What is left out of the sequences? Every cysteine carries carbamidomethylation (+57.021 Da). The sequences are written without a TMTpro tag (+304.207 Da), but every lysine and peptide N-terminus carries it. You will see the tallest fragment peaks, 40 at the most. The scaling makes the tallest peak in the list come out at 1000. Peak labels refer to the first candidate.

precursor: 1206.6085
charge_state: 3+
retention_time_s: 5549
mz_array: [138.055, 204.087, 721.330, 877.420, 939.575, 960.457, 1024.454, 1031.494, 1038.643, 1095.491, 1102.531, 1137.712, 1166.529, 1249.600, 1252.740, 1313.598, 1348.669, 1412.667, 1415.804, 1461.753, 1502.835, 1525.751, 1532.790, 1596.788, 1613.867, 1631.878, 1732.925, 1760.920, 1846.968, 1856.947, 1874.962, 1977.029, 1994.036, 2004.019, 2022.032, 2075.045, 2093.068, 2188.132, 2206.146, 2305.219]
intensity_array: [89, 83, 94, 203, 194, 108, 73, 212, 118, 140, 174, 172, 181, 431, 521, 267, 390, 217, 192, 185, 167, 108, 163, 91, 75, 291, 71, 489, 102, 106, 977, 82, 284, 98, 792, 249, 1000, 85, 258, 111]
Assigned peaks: y6 (721.330), y8 (877.420), b3 (939.575), y9-CH4SO (960.457), y9 (1024.454), y10-CH4SO (1031.494), b4 (1038.643), y10 (1095.491), y11-CH4SO (1102.531), b5 (1137.712), y11 (1166.529), y12-CH4SO (1249.600), b6 (1252.740), y12 (1313.598), y13-CH4SO (1348.669), y13 (1412.667), b7 (1415.804), y14-CH4SO (1461.753), b8 (1502.835), y14 (1525.751), y15-CH4SO (1532.790), y15 (1596.788), b9-H2O (1613.867), b9 (1631.878), a10 (1732.925), b10 (1760.920), a11 (1846.968), b11-H2O (1856.947), b11 (1874.962), a12 (1994.036), b12-H2O (2004.019), b12 (2022.032), b13-H2O (2075.045), b13 (2093.068), b14-H2O (2188.132), b14 (2206.146), b15 (2305.219)
Ranking:
1. SKDVVDYSEENFAIVFAAM(+15.99)GVNMETAR	very strong
Modified residues: oxidation on M19
Elemental formula: C146[13C]14H251N35[15N]4O51S2
Cleavages seen: 18 of 26
Measured neutral mass: 3616.804 Da
Order taken from the database: S1-D3, G20-V21, N22-R27

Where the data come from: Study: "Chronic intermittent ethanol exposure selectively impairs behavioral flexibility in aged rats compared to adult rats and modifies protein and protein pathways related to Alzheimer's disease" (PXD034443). Organism(s): Rattus norvegicus. Recorded for this sample: material: hippocampus; time: aged (70 weeks old at start); tmt mix: ethanol gavage and water gavage rats; fraction: 1. Digestion protease: trypsin. Data acquired on Q Exactive HF.